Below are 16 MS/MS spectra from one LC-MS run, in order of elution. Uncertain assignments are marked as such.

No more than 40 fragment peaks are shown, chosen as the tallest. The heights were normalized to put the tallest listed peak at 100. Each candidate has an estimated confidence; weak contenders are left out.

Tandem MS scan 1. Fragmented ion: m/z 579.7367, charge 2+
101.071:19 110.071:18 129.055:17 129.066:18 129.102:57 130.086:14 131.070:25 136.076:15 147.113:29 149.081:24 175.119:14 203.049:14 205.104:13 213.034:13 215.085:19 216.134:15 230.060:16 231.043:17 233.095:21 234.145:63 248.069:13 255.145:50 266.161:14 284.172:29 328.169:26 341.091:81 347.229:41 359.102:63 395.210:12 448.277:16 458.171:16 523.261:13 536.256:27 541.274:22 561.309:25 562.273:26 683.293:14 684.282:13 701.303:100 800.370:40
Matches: {"C(cam)SQ(-nh3)VC(cam)EQHK": 0.75, "anything else": 0.25}
Assignments: imm. Q = 101.07; imm. H = 110.07; y1-H2O+ = 129.10; y1-NH3+ = 130.09; y1+ = 147.11; b2-H2O+ = 230.06; b2+ = 248.07; y2-H2O+ = 266.16; y2+ = 284.17; b3-H2O+ = 341.09; b3+ = 359.10; b4+ = 458.17; y4-H2O+ = 523.26; y4+ = 541.27; y5-H2O+ = 683.29; y5-NH3+ = 684.28; y5+ = 701.30; y6+ = 800.37

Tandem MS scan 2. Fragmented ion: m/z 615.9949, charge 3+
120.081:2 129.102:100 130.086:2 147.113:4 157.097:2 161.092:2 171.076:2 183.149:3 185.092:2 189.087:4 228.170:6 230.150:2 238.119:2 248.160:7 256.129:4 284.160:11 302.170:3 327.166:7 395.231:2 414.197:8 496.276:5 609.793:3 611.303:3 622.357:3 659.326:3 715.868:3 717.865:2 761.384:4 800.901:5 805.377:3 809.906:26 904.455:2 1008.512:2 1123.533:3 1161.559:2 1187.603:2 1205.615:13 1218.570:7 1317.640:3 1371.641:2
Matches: {"KVSTLRESSAM(ox)ASPLPR": 0.40, "anything else": 0.60}
Assignments: b2+ = 228.17; y6-H2O+ = 622.36; y12++ = 659.33; y13++ = 715.87; y15-H2O++ = 800.90; y15++ = 809.91; y11+ = 1161.56; y12+ = 1317.64

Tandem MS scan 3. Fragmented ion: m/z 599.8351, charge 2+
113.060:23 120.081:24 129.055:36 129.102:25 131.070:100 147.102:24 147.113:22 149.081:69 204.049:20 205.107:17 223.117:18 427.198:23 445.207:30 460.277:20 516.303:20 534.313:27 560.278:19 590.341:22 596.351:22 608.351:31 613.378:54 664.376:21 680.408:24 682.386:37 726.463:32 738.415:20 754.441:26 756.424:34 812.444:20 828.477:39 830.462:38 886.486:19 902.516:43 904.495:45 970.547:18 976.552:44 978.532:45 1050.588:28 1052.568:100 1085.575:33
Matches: {"LDN(-nh3)FINRPVK": 0.70, "anything else": 0.30}
Assignments: imm. F = 120.08; y1-H2O+ = 129.10; y1+ = 147.11; y5-NH3+ = 596.35; y5+ = 613.38; y6+ = 726.46; y8+ = 970.55; y9+ = 1085.58

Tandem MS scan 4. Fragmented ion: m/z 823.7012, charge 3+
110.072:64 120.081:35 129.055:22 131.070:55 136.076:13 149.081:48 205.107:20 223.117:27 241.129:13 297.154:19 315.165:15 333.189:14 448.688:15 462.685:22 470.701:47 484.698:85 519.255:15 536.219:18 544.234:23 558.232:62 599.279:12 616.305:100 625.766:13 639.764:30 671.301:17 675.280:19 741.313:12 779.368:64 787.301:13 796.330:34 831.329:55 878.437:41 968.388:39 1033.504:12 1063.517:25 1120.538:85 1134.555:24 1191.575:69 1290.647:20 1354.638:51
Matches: {"(+26)-TREEEC(cam)HFYAGGQVYPGEASR": 0.60, "anything else": 0.40}
Assignments: imm. H = 110.07; imm. F = 120.08; imm. Y = 136.08; y3+ = 333.19; b7++ = 484.70; y5+ = 519.26; internal REEE = 544.23; b8++ = 558.23; y6-NH3+ = 599.28; y6+ = 616.31; b9++ = 639.76; b5+ = 671.30; b10++ = 675.28; y7+ = 779.37; b13++ = 796.33; b6+ = 831.33; y8+ = 878.44; b7+ = 968.39; y10+ = 1063.52; y11+ = 1120.54; y12+ = 1191.58; y13+ = 1354.64

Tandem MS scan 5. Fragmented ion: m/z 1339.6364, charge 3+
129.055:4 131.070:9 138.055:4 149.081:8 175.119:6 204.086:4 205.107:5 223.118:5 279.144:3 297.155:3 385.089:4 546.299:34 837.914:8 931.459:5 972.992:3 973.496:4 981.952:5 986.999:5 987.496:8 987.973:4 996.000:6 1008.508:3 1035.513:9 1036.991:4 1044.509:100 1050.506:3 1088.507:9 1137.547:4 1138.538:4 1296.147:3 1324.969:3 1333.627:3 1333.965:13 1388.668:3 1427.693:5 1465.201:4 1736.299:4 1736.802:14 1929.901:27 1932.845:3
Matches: {"FREIQQELSSGRNEGQLN(deam)GETNTPIEGNQAGDAAASAR": 0.90}
Mods: deamidation on N18
Mass error: +0.4 ppm
Protein: Protein SON (SON, P18583)
Assignments: y1+ = 175.12; b4+ = 546.30; b14++ = 837.91; b7+ = 931.46; b17++ = 987.00; b17++ 13C = 987.50; b18-H2O++ = 1035.51; b18++ = 1044.51; y12+ = 1088.51; b20++ = 1137.55; p-H2O+++ = 1333.63; p-NH3+++ = 1333.97; y15+ = 1427.69; b26++ = 1465.20; b32++ = 1736.30; b32++ 13C = 1736.80; y20+ = 1929.90

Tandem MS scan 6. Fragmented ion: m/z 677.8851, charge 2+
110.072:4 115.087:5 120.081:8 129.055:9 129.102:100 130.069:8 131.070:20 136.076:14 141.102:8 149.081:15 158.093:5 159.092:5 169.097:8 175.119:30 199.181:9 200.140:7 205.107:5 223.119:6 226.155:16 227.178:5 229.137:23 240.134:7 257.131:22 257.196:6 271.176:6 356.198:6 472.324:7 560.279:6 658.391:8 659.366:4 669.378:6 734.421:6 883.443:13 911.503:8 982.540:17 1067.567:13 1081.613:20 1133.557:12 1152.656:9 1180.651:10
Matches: {"(+26)-VMVANRGEIAIR": 0.85, "anything else": 0.15}
Mods: an acetaldehyde adduct on the N-terminus
Mass error: +0.4 ppm
Protein: Pyruvate carboxylase, mitochondrial (PC, P11498)
Assignments: y1-NH3+ = 158.09; y1+ = 175.12; a2+ = 229.14; b2+ = 257.13; y2-NH3+ = 271.18; b3+ = 356.20; y4+ = 472.32; y6+ = 658.39; p-NH3++ = 669.38; b8+ = 883.44; y8-NH3+ = 911.50; y9-NH3+ = 982.54; b10+ = 1067.57; y10-NH3+ = 1081.61; a11+ = 1152.66; b11+ = 1180.65

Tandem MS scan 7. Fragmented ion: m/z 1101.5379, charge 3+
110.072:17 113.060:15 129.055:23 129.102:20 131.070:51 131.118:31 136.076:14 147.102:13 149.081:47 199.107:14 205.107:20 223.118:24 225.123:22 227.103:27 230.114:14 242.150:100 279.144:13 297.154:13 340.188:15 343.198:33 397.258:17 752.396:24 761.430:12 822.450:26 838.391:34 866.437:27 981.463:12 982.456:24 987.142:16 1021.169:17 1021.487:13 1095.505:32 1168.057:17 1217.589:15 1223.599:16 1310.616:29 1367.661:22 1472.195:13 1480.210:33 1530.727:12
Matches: {"IQTPELGEVFQN(deam)KDSDYLKNDNPEEHLK picked at isotope +1": 0.70, "IQTPELGEVFQ(deam)NKDSDYLKNDNPEEHLK picked at isotope +1": 0.15}
Protein: Transport and Golgi organization protein 1 homolog (MIA3, Q5JRA6)
Assignments under the best match: imm. H = 110.07; y1-H2O+ = 129.10; imm. Y = 136.08; internal TP = 199.11; b2-NH3+ = 225.12; internal PE = 227.10; internal QT = 230.11; b2+ = 242.15; internal PEL = 340.19; b3+ = 343.20; y3+ = 397.26; y6+ = 752.40; y7+ = 866.44; y8+ = 981.46; y25+++ = 987.14; y17-H2O++ = 1021.49; y9+ = 1095.51; y19++ = 1168.06; y20++ = 1217.59; y10+ = 1223.60; y22++ = 1310.62; y25++ = 1480.21; y26++ = 1530.73

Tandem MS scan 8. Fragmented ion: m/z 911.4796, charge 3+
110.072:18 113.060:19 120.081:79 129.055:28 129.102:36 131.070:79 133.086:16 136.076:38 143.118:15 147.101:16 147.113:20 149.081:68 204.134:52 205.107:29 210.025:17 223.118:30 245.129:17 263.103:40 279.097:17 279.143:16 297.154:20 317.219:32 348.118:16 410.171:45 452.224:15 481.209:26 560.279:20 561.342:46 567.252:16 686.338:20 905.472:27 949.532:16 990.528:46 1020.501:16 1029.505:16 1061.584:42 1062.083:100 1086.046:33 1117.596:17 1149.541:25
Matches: {"FDFAQPQHSHVPREPPVSLPFLGK picked at isotope +2": 0.85, "anything else": 0.15}
Mods: none
Protein: GPI ethanolamine phosphate transferase 3, catalytic subunit (PIGO, Q8TEQ8)
Assignments: imm. H = 110.07; imm. F = 120.08; y1-H2O+ = 129.10; y1+ = 147.11; y2+ = 204.13; b2+ = 263.10; internal AQP = 297.15; y3+ = 317.22; b3+ = 410.17; b4+ = 481.21; y5+ = 561.34; internal PQHSHV = 686.34; y19++ = 1061.58; y19++ 13C = 1062.08

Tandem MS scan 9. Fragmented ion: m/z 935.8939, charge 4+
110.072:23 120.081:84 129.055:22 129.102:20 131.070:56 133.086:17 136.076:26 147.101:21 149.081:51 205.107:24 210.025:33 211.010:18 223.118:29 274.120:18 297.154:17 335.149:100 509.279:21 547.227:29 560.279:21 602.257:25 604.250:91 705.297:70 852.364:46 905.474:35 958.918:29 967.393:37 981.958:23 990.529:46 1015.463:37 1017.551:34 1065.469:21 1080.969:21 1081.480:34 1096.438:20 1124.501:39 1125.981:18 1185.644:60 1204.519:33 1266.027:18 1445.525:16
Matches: {"FSEHKLC(cam)ADDEC(cam)SMLMYRGEALEDFTGPDC(cam)R picked at isotope +1": 0.90}
Mods: carbamidomethylation on C7, carbamidomethylation on C12 and carbamidomethylation on C30
Protein: Transport and Golgi organization protein 1 homolog (MIA3, Q5JRA6)
Assignments: imm. H = 110.07; imm. F = 120.08; imm. Y = 136.08; y4++ = 274.12; y2+ = 335.15; y4+ = 547.23; b10++ = 602.26; y5+ = 604.25; y6+ = 705.30; y7+ = 852.36; y16++ = 958.92; y8+ = 967.39; y17++ = 1015.46; y18++ = 1080.97; y18++ 13C = 1081.48; y9+ = 1096.44; y19++ = 1124.50; y20++ = 1204.52; b21++ = 1266.03

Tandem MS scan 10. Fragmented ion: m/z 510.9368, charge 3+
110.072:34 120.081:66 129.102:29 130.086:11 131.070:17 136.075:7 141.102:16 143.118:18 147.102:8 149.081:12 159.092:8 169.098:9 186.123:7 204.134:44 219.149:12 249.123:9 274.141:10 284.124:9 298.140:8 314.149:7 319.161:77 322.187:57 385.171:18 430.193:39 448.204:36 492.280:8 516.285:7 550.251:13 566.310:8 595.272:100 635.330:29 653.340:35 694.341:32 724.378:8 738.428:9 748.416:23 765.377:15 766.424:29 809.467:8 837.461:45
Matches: unassigned

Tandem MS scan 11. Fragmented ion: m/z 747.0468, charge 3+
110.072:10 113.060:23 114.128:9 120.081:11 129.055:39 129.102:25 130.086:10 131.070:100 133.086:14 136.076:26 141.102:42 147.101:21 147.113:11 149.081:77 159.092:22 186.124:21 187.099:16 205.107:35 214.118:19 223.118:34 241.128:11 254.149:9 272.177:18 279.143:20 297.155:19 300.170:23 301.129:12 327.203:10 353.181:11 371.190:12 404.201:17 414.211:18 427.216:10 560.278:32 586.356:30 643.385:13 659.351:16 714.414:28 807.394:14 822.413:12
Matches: {"IWNVIYEENC(cam)FK(cam)PQTIK": 0.25, "IWNVIYE(cam)ENC(cam)FKPQTIK": 0.05, "IWNVIYEE(cam)NC(cam)FKPQTIK": 0.05, "anything else": 0.65}
Assignments under the best match: imm. F = 120.08; y1-H2O+ = 129.10; y1-NH3+ = 130.09; imm. Y = 136.08; y1+ = 147.11; imm. W = 159.09; a2+ = 272.18; b2+ = 300.17; internal NVI = 327.20; b3+ = 414.21; y5+ = 586.36

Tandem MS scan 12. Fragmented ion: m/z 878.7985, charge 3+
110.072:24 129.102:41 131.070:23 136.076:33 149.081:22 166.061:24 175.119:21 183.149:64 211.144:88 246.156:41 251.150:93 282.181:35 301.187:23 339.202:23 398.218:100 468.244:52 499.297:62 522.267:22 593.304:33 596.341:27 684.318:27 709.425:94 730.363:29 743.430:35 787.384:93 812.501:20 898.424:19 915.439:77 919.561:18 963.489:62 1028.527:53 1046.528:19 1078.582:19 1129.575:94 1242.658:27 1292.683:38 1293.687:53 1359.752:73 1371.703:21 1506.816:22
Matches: {"(+26)-IAAGEKIPLSQEEITLQGHAFEAR": 0.90}
Mods: an acetaldehyde adduct on the N-terminus
Mass error: -2.9 ppm
Protein: Methylcrotonoyl-CoA carboxylase subunit alpha, mitochondrial (MCCC1, Q96RQ3)
Assignments: imm. H = 110.07; y1+ = 175.12; a2+ = 183.15; b2+ = 211.14; y2+ = 246.16; b3+ = 282.18; b4+ = 339.20; b5+ = 468.24; y4+ = 522.27; y5+ = 593.30; b6+ = 596.34; internal PLSQEE = 684.32; b7+ = 709.43; y6+ = 730.36; y7+ = 787.38; y8-NH3+ = 898.42; y8+ = 915.44; b9+ = 919.56; y17++ = 963.49; y9+ = 1028.53; y10+ = 1129.58; y11+ = 1242.66; y12+ = 1371.70

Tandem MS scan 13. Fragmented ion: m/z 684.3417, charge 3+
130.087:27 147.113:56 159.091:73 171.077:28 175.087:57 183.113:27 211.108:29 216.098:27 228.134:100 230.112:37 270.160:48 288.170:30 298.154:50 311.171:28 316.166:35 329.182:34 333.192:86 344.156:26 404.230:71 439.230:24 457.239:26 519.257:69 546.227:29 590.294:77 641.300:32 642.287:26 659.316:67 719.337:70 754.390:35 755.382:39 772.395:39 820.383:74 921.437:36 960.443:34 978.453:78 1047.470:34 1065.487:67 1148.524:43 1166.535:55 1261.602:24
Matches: {"MGLERMGANSLERMGLER picked at isotope +1": 0.60, "anything else": 0.40}
Assignments: y4-NH3+ = 457.24; b9+ = 960.44; b10+ = 1047.47

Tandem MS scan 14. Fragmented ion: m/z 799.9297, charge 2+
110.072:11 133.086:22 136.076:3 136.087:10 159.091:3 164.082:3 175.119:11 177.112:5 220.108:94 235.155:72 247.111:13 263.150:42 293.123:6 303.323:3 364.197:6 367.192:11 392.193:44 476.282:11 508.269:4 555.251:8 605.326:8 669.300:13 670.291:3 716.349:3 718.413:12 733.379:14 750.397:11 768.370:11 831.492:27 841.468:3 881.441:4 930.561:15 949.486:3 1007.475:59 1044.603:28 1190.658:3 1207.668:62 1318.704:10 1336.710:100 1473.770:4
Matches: {"(+26)-VHEYNVLLETLSR": 0.85, "anything else": 0.15}
Mods: an acetaldehyde adduct on the N-terminus
Mass error: -1.0 ppm
Protein: Alpha-2-macroglobulin receptor-associated protein (LRPAP1, P30533)
Assignments: imm. H = 110.07; imm. Y = 136.08; y1+ = 175.12; a2+ = 235.16; b2+ = 263.15; a3+ = 364.20; b3+ = 392.19; y4+ = 476.28; b4+ = 555.25; y5+ = 605.33; b5+ = 669.30; y6+ = 718.41; b6+ = 768.37; y7+ = 831.49; y8+ = 930.56; y9+ = 1044.60; y10+ = 1207.67; y11-H2O+ = 1318.70; y11+ = 1336.71; y12+ = 1473.77

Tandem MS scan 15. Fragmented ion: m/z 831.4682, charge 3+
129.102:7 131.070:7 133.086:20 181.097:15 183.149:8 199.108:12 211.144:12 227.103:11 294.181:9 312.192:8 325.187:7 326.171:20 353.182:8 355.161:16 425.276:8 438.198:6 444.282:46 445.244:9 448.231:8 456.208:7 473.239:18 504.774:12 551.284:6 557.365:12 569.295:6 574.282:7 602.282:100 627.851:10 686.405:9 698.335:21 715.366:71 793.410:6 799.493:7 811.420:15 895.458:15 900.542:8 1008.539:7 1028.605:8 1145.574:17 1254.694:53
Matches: {"(+26)-IADFELPTIIVPEQTIEIPSIK": 0.90}
Mods: an acetaldehyde adduct on the N-terminus
Mass error: +0.1 ppm
Protein: Apolipoprotein B-100 (APOB, P04114)
Assignments: y1-H2O+ = 129.10; internal PT-H2O = 181.10; a2+ = 183.15; internal PT = 199.11; b2+ = 211.14; internal PE = 227.10; internal LPT-H2O = 294.18; internal LPT = 312.19; b3+ = 326.17; internal PEQ = 355.16; internal LPTI = 425.28; y4+ = 444.28; a4+ = 445.24; internal PEQT = 456.21; b4+ = 473.24; y5+ = 557.37; internal PEQTI = 569.30; b5+ = 602.28; y11++ = 627.85; y6+ = 686.41; internal PEQTIE = 698.34; b6+ = 715.37; y7+ = 799.49; b8-H2O+ = 895.46; y8+ = 900.54; b9-H2O+ = 1008.54; y9+ = 1028.61; y11+ = 1254.69

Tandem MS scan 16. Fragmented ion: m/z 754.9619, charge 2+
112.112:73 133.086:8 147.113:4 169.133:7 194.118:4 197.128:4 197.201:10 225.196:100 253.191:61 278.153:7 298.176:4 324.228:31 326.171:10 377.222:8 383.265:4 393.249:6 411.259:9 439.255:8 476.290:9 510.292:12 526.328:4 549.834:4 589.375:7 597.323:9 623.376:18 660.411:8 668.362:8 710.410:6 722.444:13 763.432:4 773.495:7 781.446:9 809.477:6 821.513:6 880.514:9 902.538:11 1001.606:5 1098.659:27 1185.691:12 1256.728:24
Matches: {"(+26)-ILASPVELALVVMK": 0.80, "anything else": 0.20}
Assignments: a1+ = 112.11; y1+ = 147.11; internal PV-CO = 169.13; internal PV = 197.13; a2+ = 225.20; b2+ = 253.19; y2+ = 278.15; b3+ = 324.23; internal PVE = 326.17; y3+ = 377.22; a4+ = 383.27; b4-H2O+ = 393.25; b4+ = 411.26; internal PVEL = 439.26; y4+ = 476.29; internal PVELA = 510.29; y10++ = 549.83; y5+ = 589.38; internal PVELAL = 623.38; y6+ = 660.41; y7+ = 773.50; y8+ = 902.54; y9+ = 1001.61; y10+ = 1098.66; y11+ = 1185.69; y12+ = 1256.73

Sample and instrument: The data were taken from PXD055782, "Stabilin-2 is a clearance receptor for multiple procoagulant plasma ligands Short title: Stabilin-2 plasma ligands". organism=Homo sapiens. The sample: material: cultured cells incubated with human plasma; treatment: human plasma and biotin (TurboID proximity labeling); extract: streptavidin pull-down of biotinylated proteins. Protease for the digest: trypsin. The instrument in this experiment was Q Exactive; ions were fragmented by HCD.